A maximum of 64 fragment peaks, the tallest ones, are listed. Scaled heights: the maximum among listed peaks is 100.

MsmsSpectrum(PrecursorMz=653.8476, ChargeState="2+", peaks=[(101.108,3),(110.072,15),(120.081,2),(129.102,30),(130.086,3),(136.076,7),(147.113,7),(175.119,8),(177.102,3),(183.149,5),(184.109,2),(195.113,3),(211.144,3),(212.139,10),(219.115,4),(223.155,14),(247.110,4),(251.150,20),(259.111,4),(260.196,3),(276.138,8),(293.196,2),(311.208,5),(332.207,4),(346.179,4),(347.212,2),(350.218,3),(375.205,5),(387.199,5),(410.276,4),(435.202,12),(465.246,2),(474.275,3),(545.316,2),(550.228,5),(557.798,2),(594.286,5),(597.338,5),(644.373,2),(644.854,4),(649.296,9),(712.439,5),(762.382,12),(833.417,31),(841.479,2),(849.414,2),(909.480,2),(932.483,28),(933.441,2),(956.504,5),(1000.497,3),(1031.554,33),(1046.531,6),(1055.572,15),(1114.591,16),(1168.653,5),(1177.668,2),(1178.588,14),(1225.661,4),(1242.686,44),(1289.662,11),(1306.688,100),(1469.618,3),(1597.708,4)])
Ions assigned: {"175.12": "y1+ +R", "435.20": "y3+ +ME", "550.23": "y4+ +D", "649.30": "y5+ +V", "762.38": "y6+ +L", "833.42": "y7+ +A", "932.48": "y8+ +V", "1031.55": "y9+ +V", "1178.59": "y10+ +M(+15.99)", "276.14": "b2+ +KM(+15.99)", "375.21": "b3+ +V", "474.28": "b4+ +V", "545.32": "b5+ +A", "1114.59": "y10-CH4SO+", "212.14": "b2-CH4SO+", "259.11": "b2-NH3+", "311.21": "b3-CH4SO+", "410.28": "b4-CH4SO+", "101.11": "a1+", "347.21": "a3+", "1306.69": "parent+", "346.18": "internal M(+15.99)VV"}
Proposed peptide: KM(+15.99)VVALVDMER
Certainty: 99%
Alternative assignments: nothing close
Molecular formula: C55H99N15O17S2
Calculated mass: 1305.6785 Da
Precursor error: +1.7 ppm
Bond coverage: 9 of 10
Precursor neutral mass: 1305.681 Da

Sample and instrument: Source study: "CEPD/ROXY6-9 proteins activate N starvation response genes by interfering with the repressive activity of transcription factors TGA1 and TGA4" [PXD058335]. Sample: Arabidopsis thaliana. Sample details: strain: Col-0; material: root; treatment: biotin 150 µM, 1 h; extract: streptavidin pull-down of biotinylated proteins. Digestion: trypsin. Measured on Q Exactive HF. The peak lists were processed by MaxQuant, which moves fragments of known charge to their 1+ m/z.